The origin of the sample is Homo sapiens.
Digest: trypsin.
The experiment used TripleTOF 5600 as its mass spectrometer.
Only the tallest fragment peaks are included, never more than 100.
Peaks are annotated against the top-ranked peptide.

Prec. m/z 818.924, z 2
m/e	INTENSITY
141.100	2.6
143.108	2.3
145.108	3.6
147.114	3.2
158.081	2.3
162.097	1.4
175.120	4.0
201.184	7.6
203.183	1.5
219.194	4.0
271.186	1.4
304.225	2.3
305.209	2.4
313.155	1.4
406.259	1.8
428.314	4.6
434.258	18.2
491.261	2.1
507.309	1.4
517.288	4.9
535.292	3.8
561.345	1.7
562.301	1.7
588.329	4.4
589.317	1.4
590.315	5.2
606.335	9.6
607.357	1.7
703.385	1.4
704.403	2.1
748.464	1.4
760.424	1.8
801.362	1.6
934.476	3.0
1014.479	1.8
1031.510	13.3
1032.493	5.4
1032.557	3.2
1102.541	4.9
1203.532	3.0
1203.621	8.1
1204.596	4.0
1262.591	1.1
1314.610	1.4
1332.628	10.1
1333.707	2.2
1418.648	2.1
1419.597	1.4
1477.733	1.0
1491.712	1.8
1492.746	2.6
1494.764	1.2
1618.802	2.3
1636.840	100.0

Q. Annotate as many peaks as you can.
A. y1 = 175.120, y5 = 590.315, y9 = 934.476, y10 = 1031.510, y11 = 1102.541, b1 = 434.258, b3 = 606.335, b4 = 703.385, b5 = 760.424, b10 = 1262.591, y10-NH3 = 1014.479, b2-H2O = 517.288, b3-H2O = 588.329, b11-NH3 = 1332.628, a1 = 406.259, a2 = 507.309, prec = 1636.840, tag ion = 305.209

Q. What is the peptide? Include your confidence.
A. (itraq8)-ETAPGGTESQSLR
Probability: 0.99

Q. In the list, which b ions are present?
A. b1, b3, b4, b5 and b10.

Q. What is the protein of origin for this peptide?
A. Rho GTPase-activating protein 18 (ARHGAP18, Q8N392), residues 183 to 195.

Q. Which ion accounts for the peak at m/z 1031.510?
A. The peak at m/z 1031.510 is the ion y10, which here means the last 10 residues (PGGTESQSLR), charge 1+.